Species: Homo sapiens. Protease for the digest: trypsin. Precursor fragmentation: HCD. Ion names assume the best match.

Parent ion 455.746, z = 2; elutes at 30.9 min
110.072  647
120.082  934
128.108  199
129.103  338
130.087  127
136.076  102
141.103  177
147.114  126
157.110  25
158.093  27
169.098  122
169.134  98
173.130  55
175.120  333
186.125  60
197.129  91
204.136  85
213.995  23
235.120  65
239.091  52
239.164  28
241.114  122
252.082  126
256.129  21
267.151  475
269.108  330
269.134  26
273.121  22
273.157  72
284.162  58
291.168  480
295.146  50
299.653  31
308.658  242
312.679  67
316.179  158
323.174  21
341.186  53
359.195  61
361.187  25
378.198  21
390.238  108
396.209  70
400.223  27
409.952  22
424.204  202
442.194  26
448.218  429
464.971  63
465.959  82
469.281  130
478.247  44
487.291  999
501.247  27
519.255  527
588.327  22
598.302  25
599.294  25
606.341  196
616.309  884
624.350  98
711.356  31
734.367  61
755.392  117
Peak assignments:
- 147.114: y1 +K
- 204.136: y2 +G
- 291.168: y3 +S
- 390.238: y4 +V
- 487.291: y5 +P
- 624.350: y6 +H
- 312.679: y6(2+)
- 755.392: y7 +M
- 378.198: y7(2+)
- 424.204: b3 +(+42.01)-IMH
- 129.103: y1-H2O
- 130.087: y1-NH3
- 186.125: y2-H2O
- 273.157: y3-H2O
- 469.281: y5-H2O
- 606.341: y6-H2O
- 269.134: b2-H2O
- 128.108: a1
- 396.209: a3
- 284.162: int(PVS)
- 341.186: int(PVSG)
- 110.072: immonium H
Interpretation: (+42.01)-IMHPVSGK, 99%
Mods: acetylation on the N-terminus | Chemical formula: C40H67N11O11S | Theoretical neutral mass: 909.4742 Da | Matched intensity: 41% | Cleavages seen: 7 of 7 | Protein match: ADP-ribose pyrophosphatase, mitochondrial (NUDT9, Q9BW91) | Protein positions: 187-194 | Protein's organism: Homo sapiens | Neutral mass: 909.477 Da